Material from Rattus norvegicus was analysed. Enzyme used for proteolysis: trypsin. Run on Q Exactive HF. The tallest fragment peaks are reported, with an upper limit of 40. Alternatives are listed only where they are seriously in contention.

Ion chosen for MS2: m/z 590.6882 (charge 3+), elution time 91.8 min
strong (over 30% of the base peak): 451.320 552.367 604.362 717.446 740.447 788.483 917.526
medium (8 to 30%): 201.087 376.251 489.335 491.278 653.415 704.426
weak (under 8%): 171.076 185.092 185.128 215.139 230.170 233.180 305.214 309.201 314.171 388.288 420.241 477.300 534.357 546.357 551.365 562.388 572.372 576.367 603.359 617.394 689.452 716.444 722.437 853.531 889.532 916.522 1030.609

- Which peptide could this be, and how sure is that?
  (tmtpro)-DALLAELSTTK(tmtpro)
Match confidence: very high

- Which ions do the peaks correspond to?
  y1 +K(tmtpro): 451.320
y2 +T: 552.367
y3 +T: 653.415
y4 +S: 740.447
y5 +L: 853.531
b1 +(tmtpro)-D: 420.241
b2 +A: 491.278
b3 +L: 604.362
b4 +L: 717.446
b5 +A: 788.483
b6 +E: 917.526
b7 +L: 1030.609
y2-H2O: 534.357
y4-H2O: 722.437
a3: 576.367
a4: 689.452
a6: 889.532
int. AL: 185.128
int. AE: 201.087
int. LAE: 314.171
whole tag: 305.214

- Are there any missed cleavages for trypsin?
  There are none.